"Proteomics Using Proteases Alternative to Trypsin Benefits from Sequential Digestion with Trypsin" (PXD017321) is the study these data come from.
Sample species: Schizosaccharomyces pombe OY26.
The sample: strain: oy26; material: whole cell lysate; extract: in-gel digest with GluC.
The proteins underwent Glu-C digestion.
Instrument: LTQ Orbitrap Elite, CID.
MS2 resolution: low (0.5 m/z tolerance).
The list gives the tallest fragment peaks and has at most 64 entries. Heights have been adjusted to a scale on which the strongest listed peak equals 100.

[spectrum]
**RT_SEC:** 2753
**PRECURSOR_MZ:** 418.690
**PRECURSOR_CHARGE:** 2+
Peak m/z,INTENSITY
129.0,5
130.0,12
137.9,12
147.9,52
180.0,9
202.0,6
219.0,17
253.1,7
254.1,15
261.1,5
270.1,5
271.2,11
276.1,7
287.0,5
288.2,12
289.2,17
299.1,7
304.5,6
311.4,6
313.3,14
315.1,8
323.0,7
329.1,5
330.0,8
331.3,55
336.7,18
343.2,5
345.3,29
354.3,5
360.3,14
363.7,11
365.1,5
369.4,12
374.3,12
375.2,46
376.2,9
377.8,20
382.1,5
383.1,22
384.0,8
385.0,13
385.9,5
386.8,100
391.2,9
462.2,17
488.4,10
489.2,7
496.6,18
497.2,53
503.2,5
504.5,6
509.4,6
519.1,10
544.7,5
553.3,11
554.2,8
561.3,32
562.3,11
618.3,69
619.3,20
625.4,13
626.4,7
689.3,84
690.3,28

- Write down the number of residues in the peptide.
  7 residues long.

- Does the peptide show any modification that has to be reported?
  Yes, the following: oxidation on M2.

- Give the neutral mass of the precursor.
  Using (m/z − 1.00728) × 2, the mass is 835.365 Da.

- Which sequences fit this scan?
  AM[Oxidation]RWGAE
Reliability: 0.99

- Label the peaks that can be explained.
    147.9 y(1)
  219.0 b(2) or y(2)
  276.1 y(3)
  375.2 b(3)
  376.2 b(3)+i
  462.2 y(4)
  561.3 b(4)
  562.3 b(4)+i
  618.3 y(5)
  619.3 y(5)+i
  689.3 b(6)
  690.3 b(6)+i